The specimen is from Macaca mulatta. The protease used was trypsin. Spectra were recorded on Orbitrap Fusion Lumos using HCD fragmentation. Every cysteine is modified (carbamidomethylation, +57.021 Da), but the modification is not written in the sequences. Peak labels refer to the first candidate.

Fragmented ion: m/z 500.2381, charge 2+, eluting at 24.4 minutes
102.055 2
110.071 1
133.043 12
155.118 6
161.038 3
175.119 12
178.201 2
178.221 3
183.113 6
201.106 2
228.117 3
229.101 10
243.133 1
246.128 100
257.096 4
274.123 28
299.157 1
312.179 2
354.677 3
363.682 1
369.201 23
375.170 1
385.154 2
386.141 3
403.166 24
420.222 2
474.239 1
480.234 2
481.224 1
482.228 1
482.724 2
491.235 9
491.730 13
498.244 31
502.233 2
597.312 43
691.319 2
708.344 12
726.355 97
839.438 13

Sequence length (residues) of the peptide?
The peptide is 8 residues long.

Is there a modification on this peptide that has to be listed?
No, nothing to report.

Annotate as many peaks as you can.
175.119 y1, 312.179 y2, 369.201 y3, 498.244 y4, 597.312 y5, 299.157 y5++, 726.355 y6, 363.682 y6++, 839.438 y7, 420.222 y7++, 274.123 b2, 403.166 b3, 502.233 b4, 480.234 y4-H2O, 708.344 y6-H2O, 354.677 y6-H2O++, 385.154 b3-H2O, 133.043 a1, 246.128 a2, 375.170 a3, 474.239 a4, 491.235 p-H2O++, 491.730 p-NH3++, 243.133 LE internal, 102.055 Imm-E, 110.071 Imm-H

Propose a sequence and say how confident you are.
CLEVEGHR
Probability: 0.99
Other contenders: -

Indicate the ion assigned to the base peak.
The annotation at m/z 246.128 is a2, which stands for the first 2 residues (CL), charge 1+, minus CO.

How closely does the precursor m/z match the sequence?
The expected m/z is 500.2375, making the error +1.3 ppm.